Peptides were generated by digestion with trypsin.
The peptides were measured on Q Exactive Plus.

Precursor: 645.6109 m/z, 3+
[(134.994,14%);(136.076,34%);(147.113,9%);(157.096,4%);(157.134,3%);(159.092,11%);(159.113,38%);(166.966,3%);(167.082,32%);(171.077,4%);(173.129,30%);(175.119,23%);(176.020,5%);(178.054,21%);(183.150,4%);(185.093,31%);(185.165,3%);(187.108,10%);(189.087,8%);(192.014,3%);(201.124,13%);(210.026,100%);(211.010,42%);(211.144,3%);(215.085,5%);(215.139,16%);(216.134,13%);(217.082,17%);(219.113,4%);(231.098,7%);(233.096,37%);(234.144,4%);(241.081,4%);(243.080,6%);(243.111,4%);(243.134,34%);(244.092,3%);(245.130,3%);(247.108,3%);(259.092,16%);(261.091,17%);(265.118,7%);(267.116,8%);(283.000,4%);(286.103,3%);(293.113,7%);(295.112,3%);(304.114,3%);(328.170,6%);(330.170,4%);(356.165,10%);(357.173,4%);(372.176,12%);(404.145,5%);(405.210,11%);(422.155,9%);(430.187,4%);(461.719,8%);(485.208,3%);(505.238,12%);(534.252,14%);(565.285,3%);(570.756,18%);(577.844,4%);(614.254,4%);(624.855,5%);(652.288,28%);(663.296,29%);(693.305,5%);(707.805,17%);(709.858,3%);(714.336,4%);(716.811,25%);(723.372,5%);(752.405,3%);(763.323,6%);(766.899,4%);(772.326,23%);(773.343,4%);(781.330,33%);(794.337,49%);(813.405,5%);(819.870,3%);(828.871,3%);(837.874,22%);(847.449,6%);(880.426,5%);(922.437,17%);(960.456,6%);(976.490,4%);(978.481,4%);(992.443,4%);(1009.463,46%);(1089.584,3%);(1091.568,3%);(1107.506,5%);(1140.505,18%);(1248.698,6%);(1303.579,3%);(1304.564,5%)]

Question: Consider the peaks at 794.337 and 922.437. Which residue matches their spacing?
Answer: The separation is 128.100, consistent with lysine (K) at residue mass 128.095.

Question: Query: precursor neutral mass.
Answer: Neutral mass = 3 × (m/z − 1.00728) = 1933.811 Da.

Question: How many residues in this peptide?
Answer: It contains 15 residues.

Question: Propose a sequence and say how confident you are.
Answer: EMLEEYMSKMEETER
Match confidence: 0.99

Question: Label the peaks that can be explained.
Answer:
- 136.076: imm(Y)
- 175.119: y1
- 215.139: int. LE-CO
- 216.134: int. SK
- 231.098: int. ET
- 233.096: a2
- 241.081: int. EE-H2O
- 243.080: b2-H2O
- 243.134: int. LE
- 245.130: int. ML
- 259.092: int. EE
- 261.091: b2
- 265.118: int. EY-CO
- 267.116: int. YM-CO
- 293.113: int. EY
- 295.112: int. YM
- 356.165: b3-H2O
- 372.176: int. LEE
- 404.145: int. EEY-H2O
- 405.210: y3
- 422.155: int. EEY
- 461.719: y7^2
- 485.208: b4-H2O
- 505.238: y8^2
- 534.252: y4
- 570.756: y9^2
- 614.254: b5-H2O
- 652.288: y10^2
- 663.296: y5
- 707.805: y11-H2O^2
- 716.811: y11^2
- 772.326: y12-H2O^2
- 781.330: y12^2
- 794.337: y6
- 828.871: y13-H2O^2
- 837.874: y13^2
- 922.437: y7
- 992.443: y8-NH3
- 1009.463: y8
- 1140.505: y9
- 1303.579: y10

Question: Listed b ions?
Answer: b2.

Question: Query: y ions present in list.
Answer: y1, y3, y4, y5, y6, y7, y8, y9, y10, y11, y12 and y13.